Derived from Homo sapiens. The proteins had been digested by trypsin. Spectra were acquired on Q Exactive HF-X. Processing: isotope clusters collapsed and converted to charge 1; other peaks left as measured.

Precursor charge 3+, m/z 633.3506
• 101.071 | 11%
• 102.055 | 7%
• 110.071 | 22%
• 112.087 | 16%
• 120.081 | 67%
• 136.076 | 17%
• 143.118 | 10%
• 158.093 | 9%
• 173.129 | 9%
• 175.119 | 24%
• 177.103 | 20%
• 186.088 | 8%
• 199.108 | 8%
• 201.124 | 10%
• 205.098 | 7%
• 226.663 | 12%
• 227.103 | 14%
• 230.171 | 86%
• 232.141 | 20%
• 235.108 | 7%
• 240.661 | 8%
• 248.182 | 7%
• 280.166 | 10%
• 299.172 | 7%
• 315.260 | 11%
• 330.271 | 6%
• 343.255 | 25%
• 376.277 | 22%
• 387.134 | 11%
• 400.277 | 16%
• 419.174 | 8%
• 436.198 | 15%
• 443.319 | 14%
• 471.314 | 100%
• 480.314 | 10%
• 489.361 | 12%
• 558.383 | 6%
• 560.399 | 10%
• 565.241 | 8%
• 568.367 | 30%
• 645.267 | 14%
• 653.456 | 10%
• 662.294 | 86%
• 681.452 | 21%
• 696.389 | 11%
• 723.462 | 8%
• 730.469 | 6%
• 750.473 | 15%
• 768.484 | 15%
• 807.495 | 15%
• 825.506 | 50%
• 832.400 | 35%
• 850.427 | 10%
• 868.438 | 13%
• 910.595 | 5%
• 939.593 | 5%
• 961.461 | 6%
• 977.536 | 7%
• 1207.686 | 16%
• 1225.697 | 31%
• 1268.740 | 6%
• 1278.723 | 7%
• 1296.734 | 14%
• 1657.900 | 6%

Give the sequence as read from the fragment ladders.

Converting the precursor at m/z 633.3506 (3+) to neutral mass gives 1897.030 Da.

The y ladder begins at 19.018 (water plus a proton) and is read from the C-terminus:
y1 175.119: +156.101 = R
y3 436.198: +261.079 = a mass that would fit C(+57.02) + T, or M(+15.99) + N
y4 565.241: +129.043 = E
y5 662.294: +97.053 = P
y7 832.400: +170.106 = a mass that would fit A + V, or G + L/I
Final y -> MH+: 1065.64 = an unread stretch

Reading the b ions from the N-terminus, with a proton (1.007) as the start:
b1 343.255: +342.248 = L/I with the terminal +229.16
b2 400.277: +57.022 = G
b3 471.314: +71.037 = A
b4 568.367: +97.053 = P
b5 681.452: +113.085 = L/I
b6 768.484: +87.032 = S
b7 825.506: +57.022 = G

b 825.506 plus y 832.400 differs from the neutral mass plus two protons by 241.14 = a mass that would fit L/I + Q

Combined: (tmt)-LGAPLSG<gap 241.14><gap 170.106>PE<gap 261.079>R. These steps give only the mass of each gap. L is written for L/I.

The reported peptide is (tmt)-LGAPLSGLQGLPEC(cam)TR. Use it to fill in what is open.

241.14 = LQ (calculated 241.143)
170.106 = GL (calculated 170.106)
261.079 = C(cam)T (calculated 261.078)
The peptide's calculated mass is 1897.029 Da.

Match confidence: firm
Ion assignments:
imm. Q: 101.07
imm. E: 102.06
imm. R-NH3: 112.09
y1-NH3: 158.09
internal LS-CO: 173.13
y1: 175.12
internal QG: 186.09
internal PE-CO: 199.11
internal LS: 201.12
internal PE: 227.10
whole tag: 230.17
internal GLQ: 299.17
a1: 315.26
b1: 343.26
internal PEC(cam): 387.13
b2: 400.28
y3-NH3: 419.17
y3: 436.20
a3: 443.32
b3: 471.31
y4: 565.24
b4: 568.37
y5-NH3: 645.27
a5: 653.46
y5: 662.29
b5: 681.45
b6-H2O: 750.47
b6: 768.48
b7-H2O: 807.50
b7: 825.51
y7: 832.40